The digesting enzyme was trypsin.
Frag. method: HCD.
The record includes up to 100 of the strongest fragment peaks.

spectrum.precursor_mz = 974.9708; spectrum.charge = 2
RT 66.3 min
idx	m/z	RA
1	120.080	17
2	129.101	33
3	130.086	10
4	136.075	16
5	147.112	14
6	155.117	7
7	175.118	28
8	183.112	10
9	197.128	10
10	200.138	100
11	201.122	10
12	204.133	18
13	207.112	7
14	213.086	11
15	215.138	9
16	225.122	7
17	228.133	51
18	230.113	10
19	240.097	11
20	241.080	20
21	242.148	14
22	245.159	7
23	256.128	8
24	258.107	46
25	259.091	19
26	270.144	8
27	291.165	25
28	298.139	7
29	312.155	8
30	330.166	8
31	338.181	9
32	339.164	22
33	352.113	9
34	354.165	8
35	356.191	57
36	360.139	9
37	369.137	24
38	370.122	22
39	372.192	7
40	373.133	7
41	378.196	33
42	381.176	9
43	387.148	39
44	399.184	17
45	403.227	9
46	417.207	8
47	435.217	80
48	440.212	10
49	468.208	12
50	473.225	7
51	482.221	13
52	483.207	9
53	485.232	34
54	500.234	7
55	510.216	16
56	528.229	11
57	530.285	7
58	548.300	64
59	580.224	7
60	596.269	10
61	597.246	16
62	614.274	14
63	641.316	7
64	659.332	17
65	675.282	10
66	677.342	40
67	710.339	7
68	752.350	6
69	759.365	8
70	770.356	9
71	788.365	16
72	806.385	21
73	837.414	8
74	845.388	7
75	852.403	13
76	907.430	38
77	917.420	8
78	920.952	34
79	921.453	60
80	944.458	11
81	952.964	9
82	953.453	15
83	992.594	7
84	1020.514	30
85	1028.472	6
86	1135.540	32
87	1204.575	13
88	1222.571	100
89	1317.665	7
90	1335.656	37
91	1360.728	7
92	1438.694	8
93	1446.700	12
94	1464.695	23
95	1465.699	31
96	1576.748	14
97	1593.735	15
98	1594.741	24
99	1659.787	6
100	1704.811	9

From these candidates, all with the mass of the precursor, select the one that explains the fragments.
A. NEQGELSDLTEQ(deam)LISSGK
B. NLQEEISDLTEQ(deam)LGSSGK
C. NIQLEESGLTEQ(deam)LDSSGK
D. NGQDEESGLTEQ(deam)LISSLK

It is B, NLQEEISDLTEQ(deam)LGSSGK. Totals of matched b and y ions: 4 for A, 19 for B, 9 for C and 1 for D.

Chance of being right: 0.99
Assignments: 129.101 y_1-H2O | 130.086 y_1-NH3 | 147.112 y_1 | 183.112 int(IS-H2O) | 197.128 int(LT-H2O) | 200.138 a_2 | 201.122 int(IS) | 204.133 y_2 | 215.138 int(LT) | 228.133 b_2 | 230.113 int(QE-CO) | 240.097 int(QE-H2O) | 241.080 int(EE-H2O) | 242.148 int(LQ) | 258.107 int(QE) | 259.091 int(EE) | 291.165 y_3 | 312.155 int(EIS-H2O) | 330.166 int(EIS) | 338.181 b_3-H2O | 339.164 b_3-NH3 | 356.191 b_3 | 360.139 int(TEQ(deam)) | 369.137 int(QEE-H2O) | 378.196 y_4 | 387.148 int(QEE) | 417.207 y_5-H2O | 435.217 y_5 | 468.208 b_4-NH3 | 485.232 b_4 | 500.234 int(LQEE) | 530.285 y_6-H2O | 548.300 y_6 | 596.269 b_5-H2O | 597.246 b_5-NH3 | 614.274 b_5 | 659.332 y_7-H2O | 677.342 y_7 | 788.365 y_8-H2O | 806.385 y_8 | 852.403 y_16-H2O²⁺ | 907.430 y_9 | 1020.514 y_10 | 1135.540 y_11 | 1222.571 y_12 | 1335.656 y_13 | 1464.695 y_14 | 1465.699 y_14 M+1 | 1593.735 y_15 | 1594.741 y_15 M+1